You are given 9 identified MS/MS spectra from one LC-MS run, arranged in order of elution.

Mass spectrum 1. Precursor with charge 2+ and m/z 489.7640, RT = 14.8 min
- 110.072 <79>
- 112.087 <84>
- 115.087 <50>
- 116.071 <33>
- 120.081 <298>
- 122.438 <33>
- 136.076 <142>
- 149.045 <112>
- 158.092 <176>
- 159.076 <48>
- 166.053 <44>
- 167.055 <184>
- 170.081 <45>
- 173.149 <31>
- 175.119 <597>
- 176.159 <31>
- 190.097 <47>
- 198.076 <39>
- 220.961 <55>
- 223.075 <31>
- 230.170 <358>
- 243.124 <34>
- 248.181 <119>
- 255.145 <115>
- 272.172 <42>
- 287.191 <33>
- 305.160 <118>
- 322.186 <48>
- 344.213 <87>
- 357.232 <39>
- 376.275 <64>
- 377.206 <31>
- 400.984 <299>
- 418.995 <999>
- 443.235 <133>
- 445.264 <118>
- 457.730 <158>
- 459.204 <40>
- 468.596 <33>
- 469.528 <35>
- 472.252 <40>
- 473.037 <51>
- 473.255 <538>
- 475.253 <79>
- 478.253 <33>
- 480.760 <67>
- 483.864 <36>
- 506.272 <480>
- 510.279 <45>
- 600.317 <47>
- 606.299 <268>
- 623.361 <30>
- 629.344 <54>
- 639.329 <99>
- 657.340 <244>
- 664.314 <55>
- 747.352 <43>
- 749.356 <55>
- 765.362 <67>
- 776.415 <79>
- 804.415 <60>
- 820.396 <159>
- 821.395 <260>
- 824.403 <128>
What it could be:
* (+229.16)-GGEPSFR: fairly confident
Modified residues: a TMT 6/10/11-plex tag on the N-terminus
Theoretical neutral mass: 977.5133 Da
Bond coverage: 5 of 6
Residues the ladder does not order: P4-S5
Peak labels: y1 (175.119) | b3 (473.255) | y4 (506.272) | intact tag (230.170) | Imm-F (120.081) | b5 (657.340) | y1-NH3 (158.092) | y2-NH3 (305.160) | a3 (445.264) | b5-H2O (639.329) | b2 (344.213) | Imm-R-NH3 (112.087) | a6 (776.415) | parent-H2O^2+ (480.760) | b6 (804.415) | a5 (629.344) | y2 (322.186) | b1 (287.191)

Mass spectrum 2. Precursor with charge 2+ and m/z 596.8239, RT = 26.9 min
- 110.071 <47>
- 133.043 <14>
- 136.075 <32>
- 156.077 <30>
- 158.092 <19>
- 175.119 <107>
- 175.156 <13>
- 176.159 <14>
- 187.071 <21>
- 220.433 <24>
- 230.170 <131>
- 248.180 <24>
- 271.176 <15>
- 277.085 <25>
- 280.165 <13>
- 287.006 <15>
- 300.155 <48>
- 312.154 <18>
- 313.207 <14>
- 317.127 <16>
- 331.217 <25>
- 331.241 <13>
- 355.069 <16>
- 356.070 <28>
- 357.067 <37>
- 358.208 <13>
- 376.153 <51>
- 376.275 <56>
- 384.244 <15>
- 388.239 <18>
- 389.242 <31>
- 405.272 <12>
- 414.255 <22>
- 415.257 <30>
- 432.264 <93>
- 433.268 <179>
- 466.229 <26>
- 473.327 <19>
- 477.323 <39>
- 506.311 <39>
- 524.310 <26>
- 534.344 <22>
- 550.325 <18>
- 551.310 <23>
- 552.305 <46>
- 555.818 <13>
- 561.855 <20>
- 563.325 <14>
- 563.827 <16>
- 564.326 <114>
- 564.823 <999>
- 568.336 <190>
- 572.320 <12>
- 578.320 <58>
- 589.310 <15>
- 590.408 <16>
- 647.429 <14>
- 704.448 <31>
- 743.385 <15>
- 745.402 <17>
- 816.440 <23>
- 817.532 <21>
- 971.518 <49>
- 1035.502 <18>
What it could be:
* (+229.16)-M(+15.99)APC(+57.02)ISLR: fairly confident
Modified residues: a TMT 6/10/11-plex tag on the N-terminus, oxidation on M1 and carbamidomethylation on C4
Theoretical neutral mass: 1191.6307 Da
Bond coverage: 3 of 7
Residues the ladder does not order: P3-L7
Peak labels: parent-CH4SO^2+ (564.823) | intact tag (230.170) | y1 (175.119) | y7 (816.440) | y1-NH3 (158.092) | y6 (745.402) | y2-NH3 (271.176) | b2-CH4SO (384.244) | Imm-C(cam) (133.043) | y3-NH3 (358.208)

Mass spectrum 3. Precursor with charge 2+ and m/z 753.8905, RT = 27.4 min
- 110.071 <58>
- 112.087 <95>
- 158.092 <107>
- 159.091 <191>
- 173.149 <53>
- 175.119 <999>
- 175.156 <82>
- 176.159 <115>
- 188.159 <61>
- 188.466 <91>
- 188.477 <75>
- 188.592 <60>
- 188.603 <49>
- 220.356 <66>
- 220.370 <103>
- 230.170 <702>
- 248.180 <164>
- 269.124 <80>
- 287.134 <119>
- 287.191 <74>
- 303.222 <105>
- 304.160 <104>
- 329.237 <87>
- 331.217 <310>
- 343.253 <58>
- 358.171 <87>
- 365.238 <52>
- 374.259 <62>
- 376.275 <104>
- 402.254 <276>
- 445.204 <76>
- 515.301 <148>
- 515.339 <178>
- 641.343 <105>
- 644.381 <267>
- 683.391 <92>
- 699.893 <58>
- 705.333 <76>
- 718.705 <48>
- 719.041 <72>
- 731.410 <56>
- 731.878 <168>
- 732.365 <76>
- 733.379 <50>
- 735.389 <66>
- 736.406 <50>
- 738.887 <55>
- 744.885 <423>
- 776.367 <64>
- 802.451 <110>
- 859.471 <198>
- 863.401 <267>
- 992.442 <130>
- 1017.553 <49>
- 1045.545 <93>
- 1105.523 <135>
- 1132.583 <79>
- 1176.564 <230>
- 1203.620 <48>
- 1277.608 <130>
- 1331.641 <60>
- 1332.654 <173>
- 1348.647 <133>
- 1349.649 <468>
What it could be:
* (+229.16)-TALESAGWSAER: confident
Modified residues: a TMT 6/10/11-plex tag on the N-terminus
Theoretical neutral mass: 1505.7677 Da
Bond coverage: 11 of 11
Residues the ladder does not order: none
Peak labels: y1 (175.119) | intact tag (230.170) | parent-H2O^2+ (744.885) | b1 (331.217) | b2 (402.254) | b4 (644.381) | y8 (863.401) | y11 (1176.564) | b7 (859.471) | Imm-W (159.091) | b3 (515.339) | b11 (1332.654) | y10 (1105.523) | y9 (992.442) | y2-NH3 (287.134) | b6 (802.451) | y1-NH3 (158.092) | a1 (303.222) | y2 (304.160) | Imm-R-NH3 (112.087) | b8 (1045.545) | y3-NH3 (358.171) | b9 (1132.583) | y6 (705.333) | y4-NH3 (445.204) | y7 (776.367) | a2 (374.259) | b5 (731.410) | a8 (1017.553) | b10 (1203.620)

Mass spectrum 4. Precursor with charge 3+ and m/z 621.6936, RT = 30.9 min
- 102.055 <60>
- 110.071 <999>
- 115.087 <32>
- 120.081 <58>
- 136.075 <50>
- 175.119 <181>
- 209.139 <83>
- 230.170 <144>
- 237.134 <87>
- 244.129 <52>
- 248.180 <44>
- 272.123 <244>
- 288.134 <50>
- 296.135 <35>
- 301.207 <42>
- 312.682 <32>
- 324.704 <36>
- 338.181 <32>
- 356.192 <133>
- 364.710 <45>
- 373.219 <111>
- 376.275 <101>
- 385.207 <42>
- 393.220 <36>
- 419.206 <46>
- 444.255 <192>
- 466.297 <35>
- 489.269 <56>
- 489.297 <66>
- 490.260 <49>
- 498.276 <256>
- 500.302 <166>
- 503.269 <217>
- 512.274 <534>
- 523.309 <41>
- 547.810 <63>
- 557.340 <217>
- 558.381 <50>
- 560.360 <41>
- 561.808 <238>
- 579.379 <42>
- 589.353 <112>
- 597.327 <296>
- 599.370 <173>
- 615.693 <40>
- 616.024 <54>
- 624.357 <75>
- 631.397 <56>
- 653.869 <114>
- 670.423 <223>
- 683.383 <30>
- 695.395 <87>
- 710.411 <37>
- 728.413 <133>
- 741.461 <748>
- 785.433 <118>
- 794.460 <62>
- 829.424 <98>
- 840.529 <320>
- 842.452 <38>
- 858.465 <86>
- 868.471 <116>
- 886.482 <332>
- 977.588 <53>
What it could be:
* (+229.16)-AAGAVEGTHVALLAPTR: confident
Modified residues: a TMT 6/10/11-plex tag on the N-terminus
Theoretical neutral mass: 1862.0577 Da
Bond coverage: 14 of 16
Residues the ladder does not order: A2-A4
Peak labels: Imm-H (110.071) | y7 (741.461) | b9^2+ (512.274) | b8 (886.482) | y8 (840.529) | b11^2+ (597.327) | b10^2+ (561.808) | y6 (670.423) | b9-H2O^2+ (503.269) | y5 (557.340) | y4 (444.255) | y1 (175.119) | b5 (599.370) | b4 (500.302) | intact tag (230.170) | y3-NH3 (356.192) | b6 (728.413) | b7 (785.433) | b8-H2O (868.471) | b12^2+ (653.869) | y3 (373.219) | internal HV (237.134) | internal HV-CO (209.139) | y9^2+ (489.297) | b15^2+ (794.460) | Imm-E (102.055) | parent-H2O^3+ 13C (616.024) | y9 (977.588) | b1 (301.207) | parent-H2O^3+ (615.693) | b13^2+ (710.411) | internal GTH (296.135) | internal THV (338.181)

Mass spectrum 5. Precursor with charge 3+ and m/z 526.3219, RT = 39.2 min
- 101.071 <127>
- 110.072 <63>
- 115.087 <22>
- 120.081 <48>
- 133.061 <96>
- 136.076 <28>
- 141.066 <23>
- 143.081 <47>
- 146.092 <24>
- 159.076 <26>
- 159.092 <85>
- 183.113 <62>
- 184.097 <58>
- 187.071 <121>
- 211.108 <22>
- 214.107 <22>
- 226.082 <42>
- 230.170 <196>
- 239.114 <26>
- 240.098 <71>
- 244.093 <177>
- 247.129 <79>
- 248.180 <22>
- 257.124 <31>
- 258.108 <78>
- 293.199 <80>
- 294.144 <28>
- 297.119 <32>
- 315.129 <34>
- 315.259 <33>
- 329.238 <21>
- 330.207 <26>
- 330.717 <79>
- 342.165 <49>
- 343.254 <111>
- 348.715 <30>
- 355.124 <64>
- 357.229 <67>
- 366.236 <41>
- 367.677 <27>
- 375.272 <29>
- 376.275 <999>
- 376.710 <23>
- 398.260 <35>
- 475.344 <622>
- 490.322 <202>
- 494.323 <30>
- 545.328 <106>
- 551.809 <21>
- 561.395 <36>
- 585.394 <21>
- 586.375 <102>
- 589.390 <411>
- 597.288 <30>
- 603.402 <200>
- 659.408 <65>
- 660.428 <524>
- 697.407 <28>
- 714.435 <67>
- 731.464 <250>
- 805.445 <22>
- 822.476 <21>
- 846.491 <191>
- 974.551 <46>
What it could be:
* (+229.16)-LFVAADQQVK(+229.16): confident
Modified residues: a TMT 6/10/11-plex tag on the N-terminus and a TMT 6/10/11-plex tag on K10
Theoretical neutral mass: 1575.9390 Da
Bond coverage: 9 of 9
Residues the ladder does not order: none
Peak labels: y1 (376.275) | y2 (475.344) | b4 (660.428) | b3 (589.390) | b5 (731.464) | b2 (490.322) | y3 (603.402) | intact tag (230.170) | b6 (846.491) | internal DQ (244.093) | Imm-Q (101.071) | internal AD (187.071) | b1 (343.254) | y3-NH3 (586.375) | internal AAD (258.108) | y4-NH3 (714.435) | Imm-F (120.081) | internal AA (143.081) | b7 (974.551) | y4^2+ (366.236) | a3 (561.395) | internal ADQ (315.129) | a1 (315.259) | internal QQ (257.124) | internal AD-CO (159.076) | internal AA-CO (115.087) | y3-H2O (585.394)

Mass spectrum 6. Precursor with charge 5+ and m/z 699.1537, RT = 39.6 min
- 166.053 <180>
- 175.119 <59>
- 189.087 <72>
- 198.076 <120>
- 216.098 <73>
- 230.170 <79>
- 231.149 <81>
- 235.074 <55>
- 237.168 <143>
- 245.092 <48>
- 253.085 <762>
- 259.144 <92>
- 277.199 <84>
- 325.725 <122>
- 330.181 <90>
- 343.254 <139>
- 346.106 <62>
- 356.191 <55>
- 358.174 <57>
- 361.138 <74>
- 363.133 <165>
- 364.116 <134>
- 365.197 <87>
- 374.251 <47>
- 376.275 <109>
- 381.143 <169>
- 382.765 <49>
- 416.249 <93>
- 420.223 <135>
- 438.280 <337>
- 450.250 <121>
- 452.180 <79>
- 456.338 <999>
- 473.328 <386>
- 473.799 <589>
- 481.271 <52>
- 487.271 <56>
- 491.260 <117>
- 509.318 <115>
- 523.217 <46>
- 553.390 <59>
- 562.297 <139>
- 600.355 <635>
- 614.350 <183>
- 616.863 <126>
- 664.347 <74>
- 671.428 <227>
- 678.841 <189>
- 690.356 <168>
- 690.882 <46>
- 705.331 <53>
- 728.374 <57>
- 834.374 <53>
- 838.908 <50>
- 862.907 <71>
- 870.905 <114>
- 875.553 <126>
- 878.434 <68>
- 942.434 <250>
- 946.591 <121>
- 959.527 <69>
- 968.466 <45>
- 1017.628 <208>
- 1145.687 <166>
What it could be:
* (+229.16)-NHFTIGINDDVTNTSLDYDHSLDTTPK(+229.16): fairly confident
Modified residues: a TMT 6/10/11-plex tag on the N-terminus and a TMT 6/10/11-plex tag on K27
Theoretical neutral mass: 3490.7258 Da
Bond coverage: 7 of 26
Residues the ladder does not order: N1-H2, F3-T4, I5-G6, I7-D10, T12-T25
Peak labels: y2 (473.328) | b10^2+ (678.841) | y2^2+ (237.168) | b6^2+ (450.250) | y1 (376.275) | b4^2+ (365.197) | intact tag (230.170) | b11^2+ (728.374) | y7-NH3^2+ (487.271) | b4-H2O^2+ (356.191) | b2 (481.271)

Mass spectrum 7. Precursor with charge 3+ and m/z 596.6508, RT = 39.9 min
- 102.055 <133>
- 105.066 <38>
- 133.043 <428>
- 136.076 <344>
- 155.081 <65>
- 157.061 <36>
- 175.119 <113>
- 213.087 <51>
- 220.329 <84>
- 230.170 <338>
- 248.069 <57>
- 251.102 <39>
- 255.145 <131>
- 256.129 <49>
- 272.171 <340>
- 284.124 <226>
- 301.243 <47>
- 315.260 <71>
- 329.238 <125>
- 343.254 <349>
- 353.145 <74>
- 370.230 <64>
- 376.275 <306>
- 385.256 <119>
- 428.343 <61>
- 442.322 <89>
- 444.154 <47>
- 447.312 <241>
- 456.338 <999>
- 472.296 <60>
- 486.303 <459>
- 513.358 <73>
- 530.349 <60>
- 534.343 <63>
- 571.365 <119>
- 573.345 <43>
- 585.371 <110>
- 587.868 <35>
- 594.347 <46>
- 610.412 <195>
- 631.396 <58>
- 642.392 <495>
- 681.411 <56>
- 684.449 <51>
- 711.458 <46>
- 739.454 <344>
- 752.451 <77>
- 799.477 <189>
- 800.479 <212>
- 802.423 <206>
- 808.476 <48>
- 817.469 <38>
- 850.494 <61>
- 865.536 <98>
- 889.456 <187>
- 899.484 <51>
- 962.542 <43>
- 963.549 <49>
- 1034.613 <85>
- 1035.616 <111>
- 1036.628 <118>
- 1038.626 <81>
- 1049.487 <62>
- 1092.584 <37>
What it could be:
* (+229.16)-LIPGEC(+57.02)SC(+57.02)GVTLPR: confident
Modified residues: a TMT 6/10/11-plex tag on the N-terminus, carbamidomethylation on C6 and carbamidomethylation on C8
Theoretical neutral mass: 1786.9273 Da
Bond coverage: 12 of 13
Residues the ladder does not order: P3-G4
Peak labels: b2 (456.338) | y6 (642.392) | y4 (486.303) | Imm-C(cam) (133.043) | b1 (343.254) | b5 (739.454) | y2 (272.171) | intact tag (230.170) | internal PGE (284.124) | y7 (802.423) | b4 (610.412) | y8 (889.456) | Imm-E (102.055) | y2-NH3 (255.145) | y3 (385.256) | y1 (175.119) | y5 (585.371) | a1 (315.260) | internal PG (155.081) | y9 (1049.487) | a2 (428.343) | internal C(+57.02)S (248.069) | b6 (899.484) | internal PGEC(+57.02) (444.154) | a5 (711.458)
Probable second peptide in the scan: (+229.16)-VLAFGTK(+229.16), 2+, precursor 597.39. Ions: y1 (376.275) | b2 (442.322) | b3 (513.358) | y3 (534.343) | y4 (681.411) | y5 (752.451) | y6 (865.536)

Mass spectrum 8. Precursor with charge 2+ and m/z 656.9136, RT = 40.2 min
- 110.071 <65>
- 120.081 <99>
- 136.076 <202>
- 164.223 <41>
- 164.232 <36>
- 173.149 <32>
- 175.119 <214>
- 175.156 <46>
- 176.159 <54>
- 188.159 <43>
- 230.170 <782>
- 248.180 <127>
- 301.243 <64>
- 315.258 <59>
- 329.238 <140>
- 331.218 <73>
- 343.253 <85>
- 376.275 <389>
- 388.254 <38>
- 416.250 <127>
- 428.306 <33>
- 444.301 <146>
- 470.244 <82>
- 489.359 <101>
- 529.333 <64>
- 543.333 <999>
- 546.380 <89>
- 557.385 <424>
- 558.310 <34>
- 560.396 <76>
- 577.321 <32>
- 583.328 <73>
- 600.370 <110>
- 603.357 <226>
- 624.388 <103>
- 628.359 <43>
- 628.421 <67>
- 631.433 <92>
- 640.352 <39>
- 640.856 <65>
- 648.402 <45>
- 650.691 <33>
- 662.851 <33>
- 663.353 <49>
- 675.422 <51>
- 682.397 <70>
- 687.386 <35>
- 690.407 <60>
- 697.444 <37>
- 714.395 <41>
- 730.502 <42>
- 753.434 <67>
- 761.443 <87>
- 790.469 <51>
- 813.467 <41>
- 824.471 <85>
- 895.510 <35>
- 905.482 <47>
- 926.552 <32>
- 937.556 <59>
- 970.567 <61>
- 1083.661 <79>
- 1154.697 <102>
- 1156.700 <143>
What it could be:
* (+229.16)-INAGEVIVIR: fairly confident
Modified residues: a TMT 6/10/11-plex tag on the N-terminus
Theoretical neutral mass: 1311.8077 Da
Bond coverage: 5 of 9
Residues the ladder does not order: N2-E5, V8-I9
Peak labels: intact tag (230.170) | y1 (175.119) | b1 (343.253) | y9 (970.567) | a1 (315.258) | parent-NH3^2+ (648.402) | b5 (714.395) | b6 (813.467) | b7 (926.552)

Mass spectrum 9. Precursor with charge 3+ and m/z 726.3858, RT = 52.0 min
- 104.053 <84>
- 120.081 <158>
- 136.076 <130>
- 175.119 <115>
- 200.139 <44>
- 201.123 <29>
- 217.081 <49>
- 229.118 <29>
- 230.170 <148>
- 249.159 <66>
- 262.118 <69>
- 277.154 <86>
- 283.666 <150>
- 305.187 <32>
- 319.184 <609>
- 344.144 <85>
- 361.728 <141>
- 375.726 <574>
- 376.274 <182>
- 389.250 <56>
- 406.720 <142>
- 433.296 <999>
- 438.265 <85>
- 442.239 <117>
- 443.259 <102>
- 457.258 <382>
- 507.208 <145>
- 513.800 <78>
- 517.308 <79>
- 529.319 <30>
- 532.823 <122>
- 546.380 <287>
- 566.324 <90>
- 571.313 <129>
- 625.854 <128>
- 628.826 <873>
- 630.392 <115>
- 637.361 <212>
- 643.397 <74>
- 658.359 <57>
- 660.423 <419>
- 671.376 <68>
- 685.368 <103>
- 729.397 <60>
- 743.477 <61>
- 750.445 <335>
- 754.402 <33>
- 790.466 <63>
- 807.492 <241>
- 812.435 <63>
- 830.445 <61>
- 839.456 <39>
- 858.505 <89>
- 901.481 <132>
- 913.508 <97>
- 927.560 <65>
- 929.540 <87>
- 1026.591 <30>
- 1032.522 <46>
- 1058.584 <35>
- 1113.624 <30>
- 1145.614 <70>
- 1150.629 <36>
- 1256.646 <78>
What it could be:
* (+229.16)-LGEEATAMSEADILQTLR: fairly confident
Modified residues: a TMT 6/10/11-plex tag on the N-terminus
Theoretical neutral mass: 2176.1248 Da
Bond coverage: 14 of 17
Residues the ladder does not order: L1-E3, T16-L17
Peak labels: intact tag (230.170) | b7 (901.481) | y5 (630.392) | y1 (175.119) | y7 (858.505) | y8 (929.540) | Imm-M (104.053) | y4 (517.308) | y10 (1145.614) | b6-H2O (812.435) | y6 (743.477) | b6 (830.445) | b5 (729.397) | b4 (658.359) | y3 (389.250) | b8 (1032.522) | y9 (1058.584) | b3 (529.319)
Probable second peptide in the scan: (+229.16)-AHQAIYLDDLFNLGK(+229.16), 3+, precursor 726.08. Ions: y1 (376.274) | y2 (433.296) | b2 (438.265) | y3 (546.380) | b3 (566.324) | b4 (637.361) | y4 (660.423) | b5 (750.445) | y5 (807.492) | b6 (913.508) | b7 (1026.591) | y8 (1150.629) | b9 (1256.646)

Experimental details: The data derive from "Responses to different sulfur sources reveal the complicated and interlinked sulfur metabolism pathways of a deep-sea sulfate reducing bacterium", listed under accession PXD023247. The biological material was derived from Oceanidesulfovibrio marinus. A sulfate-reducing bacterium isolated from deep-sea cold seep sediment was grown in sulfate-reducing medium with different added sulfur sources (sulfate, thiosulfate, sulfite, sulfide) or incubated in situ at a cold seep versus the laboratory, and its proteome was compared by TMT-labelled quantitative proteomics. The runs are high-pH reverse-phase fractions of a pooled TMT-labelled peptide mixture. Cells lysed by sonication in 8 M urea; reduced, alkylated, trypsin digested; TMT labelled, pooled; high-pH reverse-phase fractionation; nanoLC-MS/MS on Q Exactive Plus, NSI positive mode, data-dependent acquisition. Conditions of this sample: run type: fraction series; strain: CS1; material: cells. The enzyme used for digestion was trypsin. Spectra were acquired by HCD fragmentation; the instrument was Q Exactive Plus.